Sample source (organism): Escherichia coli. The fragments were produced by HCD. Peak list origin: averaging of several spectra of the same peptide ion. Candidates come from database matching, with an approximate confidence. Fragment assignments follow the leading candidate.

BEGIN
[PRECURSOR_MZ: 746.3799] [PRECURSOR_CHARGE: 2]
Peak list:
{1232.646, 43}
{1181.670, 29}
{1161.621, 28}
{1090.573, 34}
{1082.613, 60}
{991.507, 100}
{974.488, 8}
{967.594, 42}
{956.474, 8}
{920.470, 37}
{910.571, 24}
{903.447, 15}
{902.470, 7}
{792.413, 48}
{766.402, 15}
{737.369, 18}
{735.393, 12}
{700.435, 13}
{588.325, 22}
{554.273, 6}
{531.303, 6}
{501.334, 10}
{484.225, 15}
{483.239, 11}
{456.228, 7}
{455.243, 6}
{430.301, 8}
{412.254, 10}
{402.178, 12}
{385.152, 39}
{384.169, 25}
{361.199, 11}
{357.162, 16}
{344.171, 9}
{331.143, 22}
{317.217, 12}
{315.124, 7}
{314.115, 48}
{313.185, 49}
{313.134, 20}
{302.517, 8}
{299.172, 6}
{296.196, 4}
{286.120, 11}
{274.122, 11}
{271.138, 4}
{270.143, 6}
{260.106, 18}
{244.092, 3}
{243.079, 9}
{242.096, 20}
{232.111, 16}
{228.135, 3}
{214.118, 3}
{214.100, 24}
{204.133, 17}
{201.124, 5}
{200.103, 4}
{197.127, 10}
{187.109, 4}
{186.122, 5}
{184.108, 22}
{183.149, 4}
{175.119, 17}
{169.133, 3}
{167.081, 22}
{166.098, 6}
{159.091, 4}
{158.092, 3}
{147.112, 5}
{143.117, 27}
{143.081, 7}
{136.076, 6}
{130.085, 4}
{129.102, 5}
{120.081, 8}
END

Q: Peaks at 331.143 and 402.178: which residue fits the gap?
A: A gap of 71.035 fits alanine (A), residue mass 71.037.

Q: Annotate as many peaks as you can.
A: 175.12 (y1), 361.20 (y2), 531.30 (y4), 588.33 (y5), 735.39 (y6), 792.41 (y7), 920.47 (y8), 991.51 (y9), 1090.57 (y10), 1161.62 (y11), 1232.65 (y12), 260.11 (b2), 331.14 (b3), 402.18 (b4), 158.09 (y1-NH3), 344.17 (y2-NH3), 903.45 (y8-NH3), 974.49 (y9-NH3), 242.10 (b2-H2O), 243.08 (b2-NH3), 313.13 (b3-H2O), 314.12 (b3-NH3), 384.17 (b4-H2O), 385.15 (b4-NH3), 483.24 (b5-H2O), 484.23 (b5-NH3), 554.27 (b6-H2O), 232.11 (a2), 737.37 (prec-H2O++), 143.08 (int AA), 200.10 (int AQ), 228.14 (int GGI), 274.12 (int MAA), 299.17 (int VAQ), 313.19 (int AAVA), 120.08 (imm. F), 159.09 (imm. W), 315.12 (b3-NH3 iso1)

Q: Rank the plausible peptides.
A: QMAAVAQGFGGIWR
Match probability: 0.99